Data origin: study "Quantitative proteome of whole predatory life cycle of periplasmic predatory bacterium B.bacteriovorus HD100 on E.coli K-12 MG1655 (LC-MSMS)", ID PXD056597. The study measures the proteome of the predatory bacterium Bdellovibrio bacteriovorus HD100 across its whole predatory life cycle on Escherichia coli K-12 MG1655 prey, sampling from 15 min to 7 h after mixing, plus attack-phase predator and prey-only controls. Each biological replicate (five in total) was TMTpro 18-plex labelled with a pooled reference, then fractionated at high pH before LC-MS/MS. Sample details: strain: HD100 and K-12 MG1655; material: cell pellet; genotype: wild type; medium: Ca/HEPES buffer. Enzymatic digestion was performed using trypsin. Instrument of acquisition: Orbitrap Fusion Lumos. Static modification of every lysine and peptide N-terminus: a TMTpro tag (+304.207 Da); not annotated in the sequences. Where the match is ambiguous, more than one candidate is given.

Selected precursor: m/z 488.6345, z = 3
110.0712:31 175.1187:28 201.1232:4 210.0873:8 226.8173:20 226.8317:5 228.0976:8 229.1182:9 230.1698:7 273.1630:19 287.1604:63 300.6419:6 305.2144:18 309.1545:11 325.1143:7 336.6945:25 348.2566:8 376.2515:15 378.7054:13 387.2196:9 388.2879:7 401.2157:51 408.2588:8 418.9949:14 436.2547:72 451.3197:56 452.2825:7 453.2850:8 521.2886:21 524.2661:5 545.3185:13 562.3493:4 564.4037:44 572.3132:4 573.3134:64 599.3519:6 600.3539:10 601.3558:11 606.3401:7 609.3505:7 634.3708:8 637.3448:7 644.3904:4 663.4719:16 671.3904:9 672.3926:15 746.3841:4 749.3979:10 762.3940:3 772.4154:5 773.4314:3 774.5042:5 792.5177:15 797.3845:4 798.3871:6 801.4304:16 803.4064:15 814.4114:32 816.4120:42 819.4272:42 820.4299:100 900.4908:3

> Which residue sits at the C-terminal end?
Lysine, K.

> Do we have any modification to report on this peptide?
No modifications to list.

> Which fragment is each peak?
{"451.32": "y1", "564.40": "y2", "663.47": "y3", "792.52": "y4", "436.25": "b1", "573.31": "b2", "287.16": "b2^2+", "336.69": "b3^2+", "801.43": "b4", "401.22": "b4^2+", "900.49": "b5", "774.50": "y4-H2O", "408.26": "a1", "545.32": "a2", "644.39": "a3", "773.43": "a4", "201.12": "int(VE-CO)", "229.12": "int(VE)", "110.07": "immonium H", "305.21": "tag ion"}

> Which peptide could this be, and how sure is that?
MHVEVLK
Confidence in the match: 99%

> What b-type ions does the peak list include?
b1, b2, b3, b4 and b5.

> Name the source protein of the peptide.
Putative peptide N-acetyltransferase (Bd1544, Q6MMS9), residues 1 to 7.

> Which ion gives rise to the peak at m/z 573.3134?
Ion: b2. m/z: 573.3134. Corresponds to the first 2 residues (MH), charge 1+.